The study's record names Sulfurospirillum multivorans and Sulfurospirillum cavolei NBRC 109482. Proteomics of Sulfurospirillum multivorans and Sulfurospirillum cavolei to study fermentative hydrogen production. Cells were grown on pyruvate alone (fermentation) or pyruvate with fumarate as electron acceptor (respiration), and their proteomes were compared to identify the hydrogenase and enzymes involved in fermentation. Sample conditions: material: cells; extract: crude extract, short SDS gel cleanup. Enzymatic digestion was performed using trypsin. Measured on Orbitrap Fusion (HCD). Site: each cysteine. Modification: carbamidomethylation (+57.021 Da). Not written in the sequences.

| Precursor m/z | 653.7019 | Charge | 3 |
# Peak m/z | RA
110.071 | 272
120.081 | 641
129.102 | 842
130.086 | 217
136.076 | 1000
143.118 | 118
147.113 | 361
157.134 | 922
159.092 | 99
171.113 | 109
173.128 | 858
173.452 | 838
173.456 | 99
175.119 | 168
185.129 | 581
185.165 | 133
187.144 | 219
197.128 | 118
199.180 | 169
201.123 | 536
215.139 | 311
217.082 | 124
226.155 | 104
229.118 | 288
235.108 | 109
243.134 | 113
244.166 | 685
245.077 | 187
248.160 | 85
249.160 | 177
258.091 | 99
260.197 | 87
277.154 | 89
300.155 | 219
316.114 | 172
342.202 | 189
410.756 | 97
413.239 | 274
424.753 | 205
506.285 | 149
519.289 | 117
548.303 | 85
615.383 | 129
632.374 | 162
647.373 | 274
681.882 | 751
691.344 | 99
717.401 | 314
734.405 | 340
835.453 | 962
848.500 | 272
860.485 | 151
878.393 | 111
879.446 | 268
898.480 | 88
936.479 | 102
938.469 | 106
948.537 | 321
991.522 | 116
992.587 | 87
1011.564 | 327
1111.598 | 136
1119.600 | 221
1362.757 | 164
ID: HKGILADLYITSTNALTK (90%)
Modified residues: none; Chemical formula: C88H147N23O27; Calculated monoisotopic mass: 1958.0837 Da; Precursor mass error: +0.1 ppm; Bonds covered: 7 of 17; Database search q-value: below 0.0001; Organism: Sulfurospirillum multivorans; Precursor neutral mass: 1958.084 Da; Stretches of unproven order: H1-L8, T13-L16
Marked peaks: 110.071: imm(H), 129.102: y1-H2O, 130.086: y1-NH3, 136.076: imm(Y), 147.113: y1, 248.160: y2, 300.155: int LAD, 413.239: int ILAD, 424.753: b8(2+), 506.285: b9(2+), 647.373: y6, 717.401: b7-H2O, 734.405: y7, 835.453: y8, 848.500: b8, 898.480: b17-NH3(2+), 948.537: y9, 1011.564: b9, 1111.598: y10